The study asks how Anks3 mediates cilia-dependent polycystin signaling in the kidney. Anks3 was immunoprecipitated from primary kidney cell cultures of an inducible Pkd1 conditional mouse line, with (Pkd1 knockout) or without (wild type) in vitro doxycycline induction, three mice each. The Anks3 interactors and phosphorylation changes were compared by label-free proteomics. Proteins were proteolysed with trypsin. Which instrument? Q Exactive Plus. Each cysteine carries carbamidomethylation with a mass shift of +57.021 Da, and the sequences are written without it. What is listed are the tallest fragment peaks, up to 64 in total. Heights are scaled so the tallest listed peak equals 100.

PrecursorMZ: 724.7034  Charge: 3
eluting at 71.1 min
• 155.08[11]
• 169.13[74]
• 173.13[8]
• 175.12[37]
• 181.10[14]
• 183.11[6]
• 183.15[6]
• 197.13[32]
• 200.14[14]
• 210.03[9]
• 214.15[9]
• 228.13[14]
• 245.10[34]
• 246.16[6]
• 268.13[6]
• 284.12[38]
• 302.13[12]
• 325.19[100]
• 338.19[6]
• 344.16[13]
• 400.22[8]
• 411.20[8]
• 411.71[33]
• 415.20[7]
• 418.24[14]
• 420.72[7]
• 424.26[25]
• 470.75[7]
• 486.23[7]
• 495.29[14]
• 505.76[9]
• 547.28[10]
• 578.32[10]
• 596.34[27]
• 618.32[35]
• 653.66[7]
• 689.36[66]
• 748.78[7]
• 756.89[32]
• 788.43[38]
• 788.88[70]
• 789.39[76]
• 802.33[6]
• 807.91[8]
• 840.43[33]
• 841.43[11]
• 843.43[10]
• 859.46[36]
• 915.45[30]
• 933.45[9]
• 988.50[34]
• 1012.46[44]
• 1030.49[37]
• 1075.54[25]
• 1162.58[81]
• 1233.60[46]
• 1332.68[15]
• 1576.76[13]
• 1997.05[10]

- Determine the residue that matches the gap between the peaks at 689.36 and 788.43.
  A difference of 99.07 is observed; it matches valine (V), residue mass 99.07.

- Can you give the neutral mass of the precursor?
  A neutral mass of 2171.088 Da follows from (m/z − 1.00728) × 3.

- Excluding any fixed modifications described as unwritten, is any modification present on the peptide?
  Yes: oxidation on M8.

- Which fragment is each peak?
  175.12 -> y1 +R | 418.24 -> y3 +KD | 547.28 -> y4 +E | 618.32 -> y5 +A | 689.36 -> y6 +A | 788.43 -> y7 +V | 859.46 -> y8 +A | 988.50 -> y9 +E | 1075.54 -> y10 +S | 1162.58 -> y11 +S | 1233.60 -> y12 +A | 1332.68 -> y13 +V | 1576.76 -> y15 +PM(ox) | 788.88 -> y15(2+) | 197.13 -> b2 +PV | 325.19 -> b3 +Q | 424.26 -> b4 +V | 495.29 -> b5 +A | 596.34 -> b6 +T | 840.43 -> b8 +PM(ox) | 756.89 -> y15-CH4SO(2+) | 915.45 -> y18-H2O(2+) | 578.32 -> b6-H2O | 169.13 -> a2 | 200.14 -> internal VQ-CO | 228.13 -> internal VQ | 245.10 -> internal PM(ox) | 344.16 -> internal PM(ox)V | 400.22 -> internal QVAT | 415.20 -> internal PM(ox)VA | 789.39 -> y15(2+) iso1

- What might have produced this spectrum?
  {"PVQVATPM(ox)VASSEAVAAEKDR": 0.95}